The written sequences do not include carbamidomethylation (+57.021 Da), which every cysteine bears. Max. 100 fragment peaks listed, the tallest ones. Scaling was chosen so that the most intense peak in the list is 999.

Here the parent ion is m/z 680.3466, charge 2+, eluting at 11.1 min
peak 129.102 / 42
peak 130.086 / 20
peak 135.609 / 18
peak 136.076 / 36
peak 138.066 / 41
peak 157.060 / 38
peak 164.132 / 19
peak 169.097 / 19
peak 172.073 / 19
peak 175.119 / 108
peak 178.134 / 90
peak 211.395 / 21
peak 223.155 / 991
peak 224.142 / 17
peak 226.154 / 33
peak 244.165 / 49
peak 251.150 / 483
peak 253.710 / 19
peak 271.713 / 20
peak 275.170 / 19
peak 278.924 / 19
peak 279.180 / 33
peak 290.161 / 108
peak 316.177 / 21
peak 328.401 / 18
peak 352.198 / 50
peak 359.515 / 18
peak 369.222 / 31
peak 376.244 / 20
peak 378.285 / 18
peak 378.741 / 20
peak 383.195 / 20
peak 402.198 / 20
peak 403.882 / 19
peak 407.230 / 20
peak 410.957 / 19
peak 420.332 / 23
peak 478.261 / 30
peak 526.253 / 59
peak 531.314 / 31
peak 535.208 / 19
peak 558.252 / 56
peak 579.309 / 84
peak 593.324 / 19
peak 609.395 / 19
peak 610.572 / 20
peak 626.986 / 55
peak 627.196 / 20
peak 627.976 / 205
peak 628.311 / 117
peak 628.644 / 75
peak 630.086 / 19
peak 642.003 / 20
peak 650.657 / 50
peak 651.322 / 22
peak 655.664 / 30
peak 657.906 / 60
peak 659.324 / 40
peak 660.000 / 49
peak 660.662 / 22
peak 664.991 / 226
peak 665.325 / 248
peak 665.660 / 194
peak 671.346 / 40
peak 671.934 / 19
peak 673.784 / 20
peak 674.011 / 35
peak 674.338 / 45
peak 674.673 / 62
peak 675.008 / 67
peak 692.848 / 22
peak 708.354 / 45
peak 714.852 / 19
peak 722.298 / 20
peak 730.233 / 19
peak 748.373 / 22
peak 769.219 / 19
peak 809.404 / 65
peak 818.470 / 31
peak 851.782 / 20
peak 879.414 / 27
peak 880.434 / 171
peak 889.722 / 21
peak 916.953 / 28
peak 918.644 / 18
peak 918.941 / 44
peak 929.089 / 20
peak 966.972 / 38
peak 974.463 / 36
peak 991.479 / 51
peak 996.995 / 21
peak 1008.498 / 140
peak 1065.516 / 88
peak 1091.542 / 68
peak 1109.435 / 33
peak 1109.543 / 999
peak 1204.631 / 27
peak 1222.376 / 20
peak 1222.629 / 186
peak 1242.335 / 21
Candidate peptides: {"HITQATETTTTR": "very strong"}
Mods: none
Formula: C55H94N18O22
Monoisotopic mass: 1358.6790 Da
Share of listed intensity explained: 50%
Bond coverage: 9 of 11
Species: Homo sapiens
Peak annotations:
| m/z | ion |
|---|---|
| 175.119 | y1 |
| 223.155 | a2 |
| 251.150 | b2 |
| 352.198 | b3 |
| 402.198 | TQAT internal |
| 478.261 | y4 |
| 579.309 | y5 |
| 671.346 | precursor-H2O²⁺ |
| 708.354 | y6 |
| 809.404 | y7 |
| 880.434 | y8 |
| 1008.498 | y9 |
| 1091.542 | y10-H2O |
| 1109.543 | y10 |
| 1222.629 | y11 |

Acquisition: The sample comes from Homo sapiens. Conditions of this sample: clinical group: histologically normal; time: adult; material: monocytes; extract: basic reversed-phase peptide fractionation; method: basic reversed-phase fractionation, LTQ Orbitrap Elite; fraction: 13. Fragmented using HCD.